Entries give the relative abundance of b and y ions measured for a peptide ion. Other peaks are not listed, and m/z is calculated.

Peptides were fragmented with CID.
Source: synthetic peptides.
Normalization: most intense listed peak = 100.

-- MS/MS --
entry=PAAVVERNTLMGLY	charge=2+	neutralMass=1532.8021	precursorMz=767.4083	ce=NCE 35
(240.134 2) = b3
(295.165 3) = y2
(339.203 6) = b4
(352.187 7) = y3
(419.233 1) = b8++
(438.271 5) = b5
(469.756 3) = b9++
(483.227 17) = y4
(484.255 4) = y8++
(526.298 12) = b10++
(548.776 2) = y9++
(567.314 5) = b6
(591.819 19) = b11++
(596.311 9) = y5
(598.311 3) = y10++
(620.329 100) = b12++
(676.871 89) = b13++
(683.363 2) = y12++
(697.359 2) = y6
(718.882 1) = y13++
(723.415 11) = b7
(811.402 2) = y7
(837.458 5) = b8
(938.505 9) = b9
(967.503 7) = y8
(1051.589 46) = b10
(1096.546 8) = y9
(1182.630 38) = b11
(1195.614 8) = y10
(1239.651 14) = b12
(1294.682 1) = y11
(1352.735 1) = b13
(1365.719 2) = y12
(1436.757 1) = y13

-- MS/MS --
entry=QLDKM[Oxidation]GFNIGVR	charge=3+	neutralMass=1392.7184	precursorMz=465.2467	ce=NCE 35
(166.108 1) = y3++
(175.119 3) = y1
(222.650 4) = y4++
(242.150 4) = b2
(243.140 1) = b4++
(274.187 6) = y2
(279.672 10) = y5++
(316.657 1) = b5++
(331.209 100) = y3
(353.206 3) = y6++
(357.177 2) = b3
(381.716 2) = y7++
(418.702 6) = b7++
(444.293 30) = y4
(455.234 16) = y8++
(475.724 2) = b8++
(485.272 1) = b4
(519.282 7) = y9++
(532.266 5) = b9++
(558.336 36) = y5
(576.795 37) = y10++
(610.311 1) = b11++
(632.307 1) = b5
(633.337 3) = y11++
(705.404 1) = y6
(762.426 2) = y7
(836.397 1) = b7

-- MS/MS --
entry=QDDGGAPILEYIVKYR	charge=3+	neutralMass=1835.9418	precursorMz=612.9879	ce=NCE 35
(175.119 1) = y1
(244.093 2) = b2
(283.176 1) = y4++
(338.182 4) = y2
(339.719 2) = y5++
(359.120 1) = b3
(416.141 1) = b4
(421.250 7) = y6++
(466.277 3) = y3
(473.163 1) = b5
(485.771 3) = y7++
(542.313 7) = y8++
(544.200 1) = b6
(565.346 5) = y4
(598.856 5) = y9++
(641.253 1) = b7
(647.382 100) = y10++
(678.430 3) = y5
(682.900 16) = y11++
(711.411 21) = y12++
(739.922 22) = y13++
(750.391 1) = b14++
(754.337 1) = b8
(797.435 24) = y14++
(831.922 1) = b15++
(841.493 3) = y6
(854.949 3) = y15++
(867.421 1) = b9
(970.536 2) = y7
(996.463 1) = b10
(1083.620 1) = y8
(1159.527 1) = b11
(1272.611 1) = b12
(1293.757 1) = y10
(1364.794 1) = y11
(1371.679 1) = b13
(1478.837 1) = y13

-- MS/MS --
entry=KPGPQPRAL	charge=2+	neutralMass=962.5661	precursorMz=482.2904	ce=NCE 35
(203.139 1) = y2
(226.155 21) = b2
(228.650 1) = y4++
(283.176 2) = b3
(292.679 1) = y5++
(303.174 1) = b6++
(341.206 19) = y6++
(359.240 1) = y3
(369.716 4) = y7++
(380.229 3) = b4
(381.224 7) = b7++
(416.743 8) = b8++
(418.243 100) = y8++
(456.293 17) = y4
(508.288 2) = b5
(584.352 2) = y5
(605.341 1) = b6
(681.404 24) = y6
(738.426 48) = y7
(761.442 1) = b7
(832.479 1) = b8
(835.478 35) = y8

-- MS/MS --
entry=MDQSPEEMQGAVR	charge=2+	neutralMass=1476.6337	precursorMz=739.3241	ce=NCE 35
(247.075 2) = b2
(274.187 4) = y2
(331.176 1) = y6++
(345.224 1) = y3
(375.133 6) = b3
(402.246 15) = y4
(460.219 1) = y8++
(462.165 20) = b4
(508.745 5) = y9++
(530.305 16) = y5
(552.261 3) = y10++
(559.218 1) = b5
(616.290 11) = y11++
(661.345 19) = y6
(673.804 7) = y12++
(688.261 4) = b6
(790.388 10) = y7
(817.303 4) = b7
(919.430 3) = y8
(948.344 7) = b8
(1016.483 100) = y9
(1076.402 11) = b9
(1103.515 32) = y10
(1133.424 2) = b10
(1204.461 5) = b11
(1231.574 2) = y11
(1303.529 9) = b12
(1346.600 1) = y12

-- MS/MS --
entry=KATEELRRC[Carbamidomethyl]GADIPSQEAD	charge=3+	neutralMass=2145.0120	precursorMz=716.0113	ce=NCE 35
(200.139 1) = b2
(205.082 1) = y2
(301.187 1) = b3
(334.124 1) = y3
(414.732 1) = b7++
(430.230 1) = b4
(462.183 2) = y4
(492.783 2) = b8++
(549.215 2) = y5
(559.272 3) = b5
(572.798 1) = b9++
(601.309 3) = b10++
(636.828 3) = b11++
(646.268 25) = y6
(694.341 92) = b12++
(750.883 63) = b13++
(759.352 19) = y7
(794.381 8) = y14++
(799.409 9) = b14++
(828.457 1) = b7
(842.925 13) = b15++
(858.902 2) = y15++
(874.379 1) = y8
(906.955 64) = b16++
(923.423 3) = y16++
(945.416 1) = y9
(971.476 100) = b17++
(973.947 10) = y17++
(1002.437 1) = y10
(1006.995 6) = b18++
(1009.466 39) = y18++
(1162.468 1) = y11
(1201.611 1) = b10
(1387.675 1) = b12

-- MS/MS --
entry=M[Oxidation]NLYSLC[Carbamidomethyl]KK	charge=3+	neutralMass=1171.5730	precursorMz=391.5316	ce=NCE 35
(147.113 14) = y1
(218.123 4) = y3++
(262.086 35) = b2
(274.665 8) = y4++
(275.208 6) = y2
(318.181 48) = y5++
(375.170 31) = b3
(399.713 100) = y6++
(435.238 18) = y3
(456.255 93) = y7++
(513.276 71) = y8++
(513.741 71) = b8++
(538.233 13) = b4
(548.323 8) = y4
(625.265 4) = b5
(635.354 14) = y5
(798.418 4) = y6
(898.380 2) = b7

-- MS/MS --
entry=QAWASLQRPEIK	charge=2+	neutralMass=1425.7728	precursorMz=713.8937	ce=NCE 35
(260.197 40) = y2
(386.182 31) = b3
(389.239 2) = y3
(442.272 2) = y7++
(457.219 14) = b4
(471.251 2) = b8++
(486.292 70) = y4
(521.306 11) = y9++
(544.251 5) = b5
(584.299 6) = b10++
(614.346 100) = y10++
(640.841 35) = b11++
(642.393 51) = y5
(649.864 22) = y11++
(657.336 13) = b6
(770.452 59) = y6
(785.394 8) = b7
(883.536 35) = y7
(941.495 47) = b8
(970.568 84) = y8
(1038.548 1) = b9
(1041.605 70) = y9
(1167.591 66) = b10
(1227.684 32) = y10
(1280.675 27) = b11
(1298.722 4) = y11

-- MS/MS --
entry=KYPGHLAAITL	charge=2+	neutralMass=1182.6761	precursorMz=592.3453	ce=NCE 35
(233.150 26) = y2
(292.153 17) = b5++
(292.166 17) = b2
(346.234 4) = y3
(384.214 1) = b7++
(389.218 1) = b3
(398.240 1) = y8++
(417.271 2) = y4
(419.732 10) = b8++
(446.240 1) = b4
(476.274 54) = b9++
(488.308 3) = y5
(526.798 100) = b10++
(528.298 3) = y10++
(583.299 39) = b5
(601.392 1) = y6
(696.383 7) = b6
(738.451 1) = y7
(767.420 10) = b7
(795.472 2) = y8
(838.457 13) = b8
(892.525 46) = y9
(951.541 52) = b9
(1052.589 2) = b10
(1055.588 9) = y10